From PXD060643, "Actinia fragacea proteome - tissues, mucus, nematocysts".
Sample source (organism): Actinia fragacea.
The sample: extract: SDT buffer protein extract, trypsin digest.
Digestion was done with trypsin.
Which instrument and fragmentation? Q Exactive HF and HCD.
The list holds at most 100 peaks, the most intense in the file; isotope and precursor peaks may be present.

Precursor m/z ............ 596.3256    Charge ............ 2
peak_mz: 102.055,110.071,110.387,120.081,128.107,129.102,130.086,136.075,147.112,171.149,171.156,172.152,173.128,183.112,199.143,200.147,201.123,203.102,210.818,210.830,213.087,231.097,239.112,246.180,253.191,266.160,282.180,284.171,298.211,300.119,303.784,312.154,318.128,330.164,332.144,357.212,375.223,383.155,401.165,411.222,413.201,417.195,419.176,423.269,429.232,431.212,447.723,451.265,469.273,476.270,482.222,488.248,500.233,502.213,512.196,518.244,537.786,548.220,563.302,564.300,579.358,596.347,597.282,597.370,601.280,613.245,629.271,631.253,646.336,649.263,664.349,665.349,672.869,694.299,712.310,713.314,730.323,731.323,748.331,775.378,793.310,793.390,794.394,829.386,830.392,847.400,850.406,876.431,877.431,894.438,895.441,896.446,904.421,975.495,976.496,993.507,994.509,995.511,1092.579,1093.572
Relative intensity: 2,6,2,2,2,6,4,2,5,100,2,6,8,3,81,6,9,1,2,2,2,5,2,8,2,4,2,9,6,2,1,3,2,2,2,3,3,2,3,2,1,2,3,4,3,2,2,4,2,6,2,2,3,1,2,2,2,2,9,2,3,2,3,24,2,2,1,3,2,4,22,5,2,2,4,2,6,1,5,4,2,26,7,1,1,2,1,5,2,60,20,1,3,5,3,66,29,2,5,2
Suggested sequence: VVVTETSSE(me)VK [40%]
Neutral mass: 1190.637 Da
Annotation:
a2 171.15
b2 199.14
y9 993.51
y8 894.44
y9 M+1 994.51
y7 793.39
y6 664.35
y8 M+1 895.44
internal VT 201.12
y5 563.30
internal VT-28 173.13
y2 246.18
y7 M+1 794.39
a2 M+1 172.15
y1-18 129.10
y4 476.27
b3 298.21
b2 M+1 200.15
y9-18 975.50
y10 1092.58
y6 M+1 665.35
y1 147.11
internal TE 231.10
y8-18 876.43
y7-18 775.38
y1-17 130.09
internal VTE-18 312.15
internal VT-18 183.11
internal TETS 419.18
y9-18 M+1 976.50
internal VVTE 429.23
internal VTE 330.16
y9 M+2 995.51
internal TET 332.14
y9-18(2+) 488.25
immonium E 102.06
internal VTET 431.21
internal ETS-18 300.12
internal TE-18 213.09
y10-18(2+) 537.79
y6-18 646.34
y8(2+) 447.72
y8-18 M+1 877.43
internal SSE(me)V 417.20
internal ETS 318.13
y5 M+1 564.30
internal TE-28 203.10
y8 M+2 896.45